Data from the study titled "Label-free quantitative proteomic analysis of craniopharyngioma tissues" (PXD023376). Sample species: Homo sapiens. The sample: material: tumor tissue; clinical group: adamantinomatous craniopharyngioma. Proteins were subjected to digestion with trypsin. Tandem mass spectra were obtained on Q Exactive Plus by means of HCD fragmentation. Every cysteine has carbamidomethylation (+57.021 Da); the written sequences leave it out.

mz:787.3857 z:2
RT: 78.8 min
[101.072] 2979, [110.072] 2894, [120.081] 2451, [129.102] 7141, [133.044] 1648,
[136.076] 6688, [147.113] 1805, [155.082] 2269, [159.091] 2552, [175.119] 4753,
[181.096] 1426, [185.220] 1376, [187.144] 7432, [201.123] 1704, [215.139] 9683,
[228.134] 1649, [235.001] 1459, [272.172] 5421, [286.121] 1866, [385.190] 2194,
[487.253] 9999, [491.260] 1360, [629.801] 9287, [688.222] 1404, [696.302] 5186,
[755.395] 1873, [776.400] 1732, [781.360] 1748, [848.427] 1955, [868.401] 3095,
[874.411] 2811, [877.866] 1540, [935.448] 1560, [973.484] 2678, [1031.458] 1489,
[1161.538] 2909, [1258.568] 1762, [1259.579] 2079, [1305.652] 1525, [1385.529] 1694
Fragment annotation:
147.113 → y1
487.253 → y5
874.411 → y9
973.484 → y10
1161.538 → y12
629.801 → y13++
215.139 → b2
129.102 → y1-H2O
187.144 → a2
228.134 → int AGV
286.121 → int PGM
385.190 → int PGMV
133.044 → Imm-C(cam)
Top candidate: TITPGMVCAGVPQ[+0.9840]GGK
Estimated probability: 0.85
Other possibilities: something else (prob. 0.15)
Modified residues: deamidation on Q13; Formula: C66H112N18O22S2; Theoretical neutral mass: 1572.7640 Da; Share of listed intensity explained: 48%; Bonds covered: 7 of 15; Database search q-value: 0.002; Protein: Kallikrein-14 (KLK14, Q9P0G3); Species: Homo sapiens; Neutral mass: 1572.757 Da